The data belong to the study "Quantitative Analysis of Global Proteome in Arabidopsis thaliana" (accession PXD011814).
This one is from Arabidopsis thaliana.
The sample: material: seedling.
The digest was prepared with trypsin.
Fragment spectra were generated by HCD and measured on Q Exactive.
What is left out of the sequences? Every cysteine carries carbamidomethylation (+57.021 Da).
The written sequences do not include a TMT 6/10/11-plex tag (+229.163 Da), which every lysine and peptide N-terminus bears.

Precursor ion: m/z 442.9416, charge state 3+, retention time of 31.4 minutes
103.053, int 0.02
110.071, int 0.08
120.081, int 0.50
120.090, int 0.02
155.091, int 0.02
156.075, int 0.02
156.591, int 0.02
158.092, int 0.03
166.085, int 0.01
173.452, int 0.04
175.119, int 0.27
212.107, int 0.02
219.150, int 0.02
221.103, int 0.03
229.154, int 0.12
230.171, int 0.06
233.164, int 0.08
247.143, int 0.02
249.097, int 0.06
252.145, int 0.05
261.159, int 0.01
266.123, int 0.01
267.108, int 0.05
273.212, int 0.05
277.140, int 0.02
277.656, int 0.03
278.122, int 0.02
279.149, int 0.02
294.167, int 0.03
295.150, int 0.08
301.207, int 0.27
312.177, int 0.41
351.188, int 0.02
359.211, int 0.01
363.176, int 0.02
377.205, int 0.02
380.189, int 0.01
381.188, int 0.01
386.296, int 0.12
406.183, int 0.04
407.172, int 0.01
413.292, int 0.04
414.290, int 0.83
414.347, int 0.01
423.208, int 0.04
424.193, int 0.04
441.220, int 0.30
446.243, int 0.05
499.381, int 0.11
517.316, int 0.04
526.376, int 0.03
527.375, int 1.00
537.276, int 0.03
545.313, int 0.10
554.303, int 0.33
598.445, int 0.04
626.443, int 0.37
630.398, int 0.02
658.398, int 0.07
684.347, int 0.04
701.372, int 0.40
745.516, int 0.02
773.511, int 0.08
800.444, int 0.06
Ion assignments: 175.119 (y1) | 312.177 (y2) | 156.591 (y2²⁺) | 441.220 (y3) | 554.303 (y4) | 277.656 (y4²⁺) | 701.372 (y5) | 351.188 (y5²⁺) | 800.444 (y6) | 301.207 (b1) | 414.290 (b2) | 527.375 (b3) | 626.443 (b4) | 773.511 (b5) | 158.092 (y1-NH3) | 294.167 (y2-H2O) | 295.150 (y2-NH3) | 423.208 (y3-H2O) | 424.193 (y3-NH3) | 212.107 (y3-H2O²⁺) | 537.276 (y4-NH3) | 684.347 (y5-NH3) | 273.212 (a1) | 386.296 (a2) | 499.381 (a3) | 598.445 (a4) | 745.516 (a5) | 219.150 (int(VF-CO)) | 233.164 (int(FI-CO)) | 247.143 (int(VF)) | 249.097 (int(EH-H2O)) | 261.159 (int(FI)) | 267.108 (int(EH)) | 380.189 (int(IEH)) | 110.071 (immonium H) | 120.081 (immonium F) | 230.171 (tag ion)
Call: ALLVFIEHR (prob. 0.99)
Mods: only the fixed ones
Calculated monoisotopic mass: 1325.8022 Da
Precursor error: +0.5 ppm
Explained intensity: 87%
Backbone bonds with an ion: 8 of 8
Order not fixed by the main ion series: none